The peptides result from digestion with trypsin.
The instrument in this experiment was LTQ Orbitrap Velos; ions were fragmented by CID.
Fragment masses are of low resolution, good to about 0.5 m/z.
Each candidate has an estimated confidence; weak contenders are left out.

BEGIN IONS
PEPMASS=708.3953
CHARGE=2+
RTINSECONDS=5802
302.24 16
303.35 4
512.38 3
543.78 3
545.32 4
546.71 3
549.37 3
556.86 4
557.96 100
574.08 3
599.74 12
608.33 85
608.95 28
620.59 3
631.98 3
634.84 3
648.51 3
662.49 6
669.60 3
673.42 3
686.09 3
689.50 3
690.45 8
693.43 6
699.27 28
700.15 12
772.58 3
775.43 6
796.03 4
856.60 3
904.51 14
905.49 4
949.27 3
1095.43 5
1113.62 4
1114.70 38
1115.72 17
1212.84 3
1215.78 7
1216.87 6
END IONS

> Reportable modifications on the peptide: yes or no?
The answer is no.

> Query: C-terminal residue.
It is lysine (K).

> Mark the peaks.
| m/z | ion |
|---|---|
| 662.49 | y6 |
| 775.43 | y7 |
| 904.51 | y8 |
| 1114.70 | y10 |
| 557.96 | y10++ |
| 1215.78 | y11 |
| 608.33 | y11++ |
| 302.24 | b3 |
| 512.38 | b5 |
| 1113.62 | b10 |
| 1212.84 | b11 |
| 699.27 | p-H2O++ |
| 905.49 | y8 iso1 |
| 1115.72 | y10 iso1 |
| 1216.87 | y11 iso1 |

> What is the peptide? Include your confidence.
SITPIEIDMIVGK (99%)